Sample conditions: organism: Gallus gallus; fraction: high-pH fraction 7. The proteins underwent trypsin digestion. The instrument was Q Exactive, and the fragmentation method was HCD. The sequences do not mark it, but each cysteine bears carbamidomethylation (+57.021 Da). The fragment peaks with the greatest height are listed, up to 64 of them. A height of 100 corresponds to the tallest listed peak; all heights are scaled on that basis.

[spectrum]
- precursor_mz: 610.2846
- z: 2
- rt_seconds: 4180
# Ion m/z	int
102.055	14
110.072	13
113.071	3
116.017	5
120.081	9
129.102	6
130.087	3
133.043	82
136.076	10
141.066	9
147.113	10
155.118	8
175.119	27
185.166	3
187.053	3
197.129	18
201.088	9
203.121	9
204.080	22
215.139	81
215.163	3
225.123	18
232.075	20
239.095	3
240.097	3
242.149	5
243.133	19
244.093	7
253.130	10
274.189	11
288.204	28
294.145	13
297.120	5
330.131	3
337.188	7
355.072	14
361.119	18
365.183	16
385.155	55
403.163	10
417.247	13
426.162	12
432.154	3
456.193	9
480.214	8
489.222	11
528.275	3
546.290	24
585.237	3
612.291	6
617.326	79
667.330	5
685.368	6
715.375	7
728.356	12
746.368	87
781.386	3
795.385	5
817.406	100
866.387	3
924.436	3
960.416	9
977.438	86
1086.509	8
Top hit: ELCAEAEEIR (uncertain, 50%); else ELCAEAEELR (uncertain, 50%)
Observed mass: 1218.555 Da
Labelled peaks (best match):
y1 175.12
y2 288.20
y3 417.25
y4 546.29
y5 617.33
y6 746.37
y7 817.41
y8 977.44
y8++ 489.22
b2 243.13
b3 403.16
y4-H2O 528.28
y6-H2O 728.36
y8-NH3 960.42
y8-H2O++ 480.21
b2-H2O 225.12
b3-H2O 385.16
b4-H2O 456.19
b5-H2O 585.24
a1 102.06
a2 215.14
int(AE) 201.09
int(CA-CO) 204.08
int(CA) 232.08
int(EAE) 330.13
int(CAE) 361.12
int(CAEA) 432.15
imm. C(cam) 133.04